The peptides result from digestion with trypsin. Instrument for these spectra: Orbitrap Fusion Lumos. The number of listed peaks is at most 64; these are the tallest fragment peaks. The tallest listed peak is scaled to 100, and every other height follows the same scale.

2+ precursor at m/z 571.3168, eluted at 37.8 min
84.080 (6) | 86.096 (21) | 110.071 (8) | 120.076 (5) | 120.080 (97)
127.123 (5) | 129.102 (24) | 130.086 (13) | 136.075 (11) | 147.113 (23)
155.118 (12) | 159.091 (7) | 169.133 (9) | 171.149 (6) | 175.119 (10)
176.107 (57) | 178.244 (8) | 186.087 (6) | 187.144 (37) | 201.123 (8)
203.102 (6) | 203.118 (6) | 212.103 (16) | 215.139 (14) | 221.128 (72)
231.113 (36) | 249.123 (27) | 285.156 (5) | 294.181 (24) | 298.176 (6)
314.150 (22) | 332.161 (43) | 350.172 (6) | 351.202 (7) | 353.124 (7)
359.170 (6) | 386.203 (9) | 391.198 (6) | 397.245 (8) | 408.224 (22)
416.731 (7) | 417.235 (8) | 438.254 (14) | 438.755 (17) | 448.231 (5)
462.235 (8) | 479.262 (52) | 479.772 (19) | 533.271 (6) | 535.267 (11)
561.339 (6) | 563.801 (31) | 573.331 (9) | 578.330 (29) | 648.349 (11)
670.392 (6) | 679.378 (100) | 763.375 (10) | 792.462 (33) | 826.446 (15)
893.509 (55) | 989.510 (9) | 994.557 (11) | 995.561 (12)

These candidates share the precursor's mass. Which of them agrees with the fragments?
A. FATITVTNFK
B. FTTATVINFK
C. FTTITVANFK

C fits best. The counts of b and y ions that match are 4 for A, 8 for B and 11 for C.

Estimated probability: 99%
Matched peaks:
y6 679.378
F immonium 120.080
a2 221.128
y8 893.509
y4 479.262
b3-H2O 332.161
int TI-CO 187.144
b2-H2O 231.113
y7 792.462
y5 578.330
b2 249.123
y2 294.181
y1-H2O 129.102
y1 147.113
y3 408.224
L/I immonium 86.096
y8-H2O++ 438.254
int TI 215.139
y1-NH3 130.086
y9 13C 995.561
y9 994.557
int TVAN 386.203
y4-NH3 462.235
int TV 201.123
int TTIT 417.235
int AN 186.087
b3 350.172
y3-NH3 391.198
K-NH3 immonium 84.080
int TT 203.102
int VAN 285.156